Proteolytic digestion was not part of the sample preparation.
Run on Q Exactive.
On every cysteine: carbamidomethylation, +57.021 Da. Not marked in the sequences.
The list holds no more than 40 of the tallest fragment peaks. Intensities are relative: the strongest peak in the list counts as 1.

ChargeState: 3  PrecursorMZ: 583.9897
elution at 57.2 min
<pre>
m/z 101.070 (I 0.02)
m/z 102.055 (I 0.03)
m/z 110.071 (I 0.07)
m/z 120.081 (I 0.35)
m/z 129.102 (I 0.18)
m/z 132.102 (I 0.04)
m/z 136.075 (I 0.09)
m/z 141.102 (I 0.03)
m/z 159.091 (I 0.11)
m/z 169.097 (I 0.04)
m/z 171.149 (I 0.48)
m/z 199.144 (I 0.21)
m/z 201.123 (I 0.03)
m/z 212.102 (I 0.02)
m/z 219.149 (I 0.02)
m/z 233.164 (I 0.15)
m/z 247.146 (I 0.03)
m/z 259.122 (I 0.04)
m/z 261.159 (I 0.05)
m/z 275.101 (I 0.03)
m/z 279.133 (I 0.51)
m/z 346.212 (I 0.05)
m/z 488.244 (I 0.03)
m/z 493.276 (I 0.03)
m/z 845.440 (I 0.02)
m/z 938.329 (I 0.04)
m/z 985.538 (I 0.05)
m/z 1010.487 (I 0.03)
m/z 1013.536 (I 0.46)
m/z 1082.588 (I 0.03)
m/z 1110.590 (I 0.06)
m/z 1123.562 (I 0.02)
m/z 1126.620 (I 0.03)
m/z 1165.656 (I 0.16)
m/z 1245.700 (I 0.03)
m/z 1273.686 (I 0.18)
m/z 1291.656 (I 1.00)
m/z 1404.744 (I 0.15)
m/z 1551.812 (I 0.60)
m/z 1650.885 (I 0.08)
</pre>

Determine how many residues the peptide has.
The peptide is 15 residues long.

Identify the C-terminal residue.
Tyrosine (Y).

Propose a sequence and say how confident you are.
VVFLPALCRKMGVPY - 99%

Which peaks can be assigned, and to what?
120.081 is imm F | 136.075 is imm Y | 141.102 is int. PA-CO | 169.097 is int. PA | 171.149 is a2 | 199.144 is b2 | 233.164 is int. FL-CO | 261.159 is int. FL | 279.133 is y2 | 346.212 is b3 | 1010.487 is y8 | 1123.562 is y9 | 1291.656 is y11 | 1404.744 is y12 | 1551.812 is y13 | 1650.885 is y14

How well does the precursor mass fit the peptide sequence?
The m/z calculates to 583.9896, so the error is +0.2 ppm.

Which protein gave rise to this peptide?
Large ribosomal subunit protein eL8 (Rpl7a, P12970), residues 167 to 181.

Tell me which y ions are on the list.
y2, y8, y9, y11, y12, y13 and y14.